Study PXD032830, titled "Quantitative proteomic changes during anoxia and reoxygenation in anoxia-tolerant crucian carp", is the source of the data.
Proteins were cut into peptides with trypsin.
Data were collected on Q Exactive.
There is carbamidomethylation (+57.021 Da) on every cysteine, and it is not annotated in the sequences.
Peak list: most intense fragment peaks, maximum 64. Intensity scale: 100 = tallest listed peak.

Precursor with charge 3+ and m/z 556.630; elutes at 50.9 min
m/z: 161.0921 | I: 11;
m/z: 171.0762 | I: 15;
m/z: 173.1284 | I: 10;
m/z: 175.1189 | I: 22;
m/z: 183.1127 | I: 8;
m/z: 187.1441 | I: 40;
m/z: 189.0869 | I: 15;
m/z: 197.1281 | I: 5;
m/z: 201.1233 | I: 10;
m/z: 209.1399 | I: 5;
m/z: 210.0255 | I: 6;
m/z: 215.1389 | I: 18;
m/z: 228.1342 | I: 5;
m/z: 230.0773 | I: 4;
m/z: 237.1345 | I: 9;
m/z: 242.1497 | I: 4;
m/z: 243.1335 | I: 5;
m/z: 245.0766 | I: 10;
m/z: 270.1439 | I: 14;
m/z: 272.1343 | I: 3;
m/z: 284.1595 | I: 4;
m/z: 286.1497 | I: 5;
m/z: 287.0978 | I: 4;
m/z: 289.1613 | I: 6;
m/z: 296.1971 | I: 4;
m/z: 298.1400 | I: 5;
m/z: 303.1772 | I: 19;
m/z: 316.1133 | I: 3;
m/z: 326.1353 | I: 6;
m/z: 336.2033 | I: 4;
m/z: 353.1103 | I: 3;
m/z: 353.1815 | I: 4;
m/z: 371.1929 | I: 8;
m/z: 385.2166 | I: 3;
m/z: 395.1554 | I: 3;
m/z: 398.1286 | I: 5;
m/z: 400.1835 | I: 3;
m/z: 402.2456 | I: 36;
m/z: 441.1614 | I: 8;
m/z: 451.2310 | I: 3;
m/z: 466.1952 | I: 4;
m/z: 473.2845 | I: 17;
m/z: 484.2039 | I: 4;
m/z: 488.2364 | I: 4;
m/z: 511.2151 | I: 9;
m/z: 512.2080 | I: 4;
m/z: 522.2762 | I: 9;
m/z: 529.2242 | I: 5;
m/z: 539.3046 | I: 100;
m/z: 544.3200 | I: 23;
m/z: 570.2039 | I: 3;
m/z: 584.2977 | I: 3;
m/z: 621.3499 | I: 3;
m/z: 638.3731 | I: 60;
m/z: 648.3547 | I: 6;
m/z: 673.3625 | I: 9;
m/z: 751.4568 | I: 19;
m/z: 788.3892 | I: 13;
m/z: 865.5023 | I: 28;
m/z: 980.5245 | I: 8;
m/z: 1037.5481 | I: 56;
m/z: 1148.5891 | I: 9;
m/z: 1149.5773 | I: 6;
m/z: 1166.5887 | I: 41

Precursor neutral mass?
Subtract 1.00728 from the m/z and multiply the result by 3: 1666.868 Da.

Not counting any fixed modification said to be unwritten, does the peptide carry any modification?
No reportable modification.

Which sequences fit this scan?
STVTLEGDNLVHVQR
Confidence in the match: high

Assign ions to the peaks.
175.1189 is y1, 303.1772 is y2, 402.2456 is y3, 539.3046 is y4, 638.3731 is y5, 751.4568 is y6, 865.5023 is y7, 980.5245 is y8, 1037.5481 is y9, 1166.5887 is y10, 189.0869 is b2, 286.1497 is y2-17, 385.2166 is y3-17, 522.2762 is y4-17, 621.3499 is y5-17, 1148.5891 is y10-18, 171.0762 is b2-18, 270.1439 is b3-18, 371.1929 is b4-18, 161.0921 is a2, 173.1284 is int TV-28, 183.1127 is int TV-18, 187.1441 is int TL-28, 197.1281 is int TL-18, 201.1233 is int TV, 209.1399 is int VH-28, 215.1389 is int TL, 228.1342 is int NL, 230.0773 is int DN, 237.1345 is int VH, 243.1335 is int LE, 287.0978 is int GDN, 336.2033 is int VHV, 400.1835 is int GDNL